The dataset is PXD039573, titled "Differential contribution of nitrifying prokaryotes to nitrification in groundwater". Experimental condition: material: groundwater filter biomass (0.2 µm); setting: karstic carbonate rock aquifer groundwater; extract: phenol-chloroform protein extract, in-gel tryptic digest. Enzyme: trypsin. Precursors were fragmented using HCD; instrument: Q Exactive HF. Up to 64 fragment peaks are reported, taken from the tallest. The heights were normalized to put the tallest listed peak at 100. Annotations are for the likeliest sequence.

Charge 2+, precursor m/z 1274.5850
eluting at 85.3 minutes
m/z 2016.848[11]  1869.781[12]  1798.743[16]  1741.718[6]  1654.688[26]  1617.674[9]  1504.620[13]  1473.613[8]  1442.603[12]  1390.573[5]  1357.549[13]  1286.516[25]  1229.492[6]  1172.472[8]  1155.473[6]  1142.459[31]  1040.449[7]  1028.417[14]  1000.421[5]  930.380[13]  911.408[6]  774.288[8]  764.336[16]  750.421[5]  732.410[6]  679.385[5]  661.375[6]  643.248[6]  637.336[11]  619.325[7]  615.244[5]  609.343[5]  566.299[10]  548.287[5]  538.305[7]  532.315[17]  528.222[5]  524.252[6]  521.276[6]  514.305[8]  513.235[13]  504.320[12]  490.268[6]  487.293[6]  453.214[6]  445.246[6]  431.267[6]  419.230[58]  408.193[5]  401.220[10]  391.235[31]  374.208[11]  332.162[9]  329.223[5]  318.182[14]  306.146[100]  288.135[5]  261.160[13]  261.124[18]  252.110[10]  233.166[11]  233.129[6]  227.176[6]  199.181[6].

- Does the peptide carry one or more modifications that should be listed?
  No, nothing to report.

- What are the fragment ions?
  * 513.235 = y4
* 764.336 = y6 +HN
* 911.408 = y7 +F
* 1040.449 = y8 +E
* 1155.473 = y9 +D
* 1286.516 = y10 +M
* 1442.603 = y12 +GV
* 1654.688 = y14 +PD
* 1741.718 = y15 +S
* 1798.743 = y16 +G
* 1869.781 = y17 +A
* 2016.848 = y18 +F
* 306.146 = b3 +TGF
* 419.230 = b4 +I
* 532.315 = b5 +I
* 679.385 = b6 +F
* 750.421 = b7 +A
* 1000.421 = y18-NH3(2+)
* 288.135 = b3-H2O
* 401.220 = b4-H2O
* 514.305 = b5-H2O
* 661.375 = b6-H2O
* 732.410 = b7-H2O
* 391.235 = a4
* 504.320 = a5
* 199.181 = int. II-CO
* 227.176 = int. II
* 233.129 = int. PY-CO
* 233.166 = int. FI-CO
* 252.110 = int. HN
* 261.124 = int. PY
* 261.160 = int. FI
* 318.182 = int. GFI
* 332.162 = int. PYA
* 431.267 = int. GFII
* 528.222 = int. EFHN
* 615.244 = int. PDGVMD

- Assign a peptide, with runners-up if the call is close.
  TGFIIFAGSPDGVMDEFHNPYAY
Match confidence: 99%

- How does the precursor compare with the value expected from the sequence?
  +5.4 ppm, based on a calculated m/z of 1274.5781.

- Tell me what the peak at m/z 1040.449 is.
  The annotation at m/z 1040.449 is y8, which stands for the last 8 residues (EFHNPYAY), charge 1+.